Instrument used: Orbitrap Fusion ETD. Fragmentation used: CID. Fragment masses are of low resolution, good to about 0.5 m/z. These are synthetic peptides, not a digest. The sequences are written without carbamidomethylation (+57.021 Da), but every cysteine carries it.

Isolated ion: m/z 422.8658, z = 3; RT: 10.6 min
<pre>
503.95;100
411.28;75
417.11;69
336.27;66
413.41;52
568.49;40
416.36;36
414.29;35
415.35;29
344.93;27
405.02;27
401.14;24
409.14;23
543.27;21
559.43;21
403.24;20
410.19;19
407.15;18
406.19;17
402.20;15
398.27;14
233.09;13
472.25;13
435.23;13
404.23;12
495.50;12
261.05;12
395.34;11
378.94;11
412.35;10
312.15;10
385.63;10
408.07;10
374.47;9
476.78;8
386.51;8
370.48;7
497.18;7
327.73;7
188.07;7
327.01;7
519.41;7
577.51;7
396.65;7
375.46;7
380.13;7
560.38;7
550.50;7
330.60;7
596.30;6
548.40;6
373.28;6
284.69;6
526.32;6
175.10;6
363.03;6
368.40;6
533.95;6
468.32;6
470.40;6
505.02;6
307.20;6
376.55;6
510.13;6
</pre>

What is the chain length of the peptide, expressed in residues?
The peptide is 10 residues long.

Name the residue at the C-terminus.
Arginine, i.e. R.

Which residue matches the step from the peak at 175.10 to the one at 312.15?
Taking the difference yields 137.05, in agreement with histidine (H), residue mass 137.06.

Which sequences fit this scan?
MEHVVQACHR [0.99]

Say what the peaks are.
175.10,y1+
312.15,y2+
472.25,y3+
543.27,y4+
336.27,y5++
385.63,y6++
435.23,y7++
503.95,y8++
568.49,y9++
261.05,b2+
497.18,b4+
596.30,b5+
233.09,a2+
398.27,b3+ or b7++
417.11,p-H2O+++

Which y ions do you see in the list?
y1, y2, y3, y4, y5, y6, y7, y8 and y9.

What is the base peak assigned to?
m/z 503.95 represents y8++, namely the last 8 residues (HVVQACHR), charge 2+.